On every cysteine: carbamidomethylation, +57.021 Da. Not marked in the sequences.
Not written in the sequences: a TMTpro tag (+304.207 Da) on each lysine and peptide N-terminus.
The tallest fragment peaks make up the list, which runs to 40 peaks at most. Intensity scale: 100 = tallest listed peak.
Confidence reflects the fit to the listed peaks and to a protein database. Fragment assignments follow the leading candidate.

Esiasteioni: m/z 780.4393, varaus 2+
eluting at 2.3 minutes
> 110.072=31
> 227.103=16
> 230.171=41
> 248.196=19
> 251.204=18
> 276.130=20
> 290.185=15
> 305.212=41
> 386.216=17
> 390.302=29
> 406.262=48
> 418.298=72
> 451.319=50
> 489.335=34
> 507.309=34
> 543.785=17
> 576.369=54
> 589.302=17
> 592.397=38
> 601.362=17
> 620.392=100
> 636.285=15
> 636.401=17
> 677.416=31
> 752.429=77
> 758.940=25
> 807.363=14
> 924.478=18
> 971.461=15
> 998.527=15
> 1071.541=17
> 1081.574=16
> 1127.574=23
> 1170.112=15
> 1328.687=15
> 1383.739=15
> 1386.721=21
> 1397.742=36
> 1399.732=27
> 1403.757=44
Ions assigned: 305.212 = intact tag | 390.302 = a1 | 418.298 = b1 | 451.319 = y1 | 489.335 = b2 | 576.369 = b3 | 636.401 = y3 | 677.416 = b4 | 924.478 = b6 | 1071.541 = y7
Proposed peptide: LASTSCGQK (0.99)
Theoretical neutral mass: 1558.8634 Da
Precursor mass error: +0.4 ppm
Cleavages seen: 6 of 8
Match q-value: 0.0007
Protein: Transforming acidic coiled-coil-containing protein 1 (TACC1, O75410)
Residues: 509-517
Species: Homo sapiens
Observed mass: 1558.864 Da
Order not fixed by the main ion series: S5-C6, G7-Q8

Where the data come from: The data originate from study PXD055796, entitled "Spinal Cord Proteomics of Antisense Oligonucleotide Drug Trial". organism=Homo sapiens. Sample conditions: run type: fraction series; material: spinal cord tissue; extract: high-pH reversed-phase peptide fraction; fraction: 06. Protein digestion was performed with trypsin. The instrument was Orbitrap Astral, and the fragmentation method was HCD.